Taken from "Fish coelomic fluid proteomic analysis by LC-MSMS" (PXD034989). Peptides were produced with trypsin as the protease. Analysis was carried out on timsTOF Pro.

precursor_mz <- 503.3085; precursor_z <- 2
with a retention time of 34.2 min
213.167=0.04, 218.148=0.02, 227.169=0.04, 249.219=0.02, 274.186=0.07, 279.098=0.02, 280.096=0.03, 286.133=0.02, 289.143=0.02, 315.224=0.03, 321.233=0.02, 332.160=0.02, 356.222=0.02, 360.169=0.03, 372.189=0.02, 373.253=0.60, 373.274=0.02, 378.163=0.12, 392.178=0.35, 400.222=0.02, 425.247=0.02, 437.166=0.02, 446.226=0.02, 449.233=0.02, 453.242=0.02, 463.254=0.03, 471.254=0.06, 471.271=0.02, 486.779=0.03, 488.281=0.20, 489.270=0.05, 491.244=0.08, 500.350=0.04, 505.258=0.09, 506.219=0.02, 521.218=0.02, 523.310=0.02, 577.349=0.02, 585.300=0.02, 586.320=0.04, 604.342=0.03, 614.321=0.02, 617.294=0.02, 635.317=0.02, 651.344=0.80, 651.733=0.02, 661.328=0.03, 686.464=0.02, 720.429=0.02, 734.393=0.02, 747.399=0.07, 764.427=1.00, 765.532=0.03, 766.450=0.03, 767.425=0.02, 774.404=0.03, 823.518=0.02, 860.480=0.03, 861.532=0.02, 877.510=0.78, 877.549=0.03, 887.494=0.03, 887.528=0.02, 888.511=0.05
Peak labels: 274.186 y2 +VR, 373.253 y3 +V, 488.281 y4 +D, 651.344 y5 +Y, 764.427 y6 +L, 877.510 y7 +L, 471.254 y4-NH3, 747.399 y6-NH3, 860.480 y7-NH3, 279.098 internal-YD, 378.163 internal-YDV, 392.178 internal-LYD, 491.244 internal-LYDV
Peptide matches:
1) KLLYDVVR, 99%
Modified residues: none
Calculated mass: 1004.6019 Da
Error: +0.6 ppm
Explained intensity: 75%
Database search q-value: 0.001
Measured neutral mass: 1004.602 Da
Order not shown by the fragments: V7-R8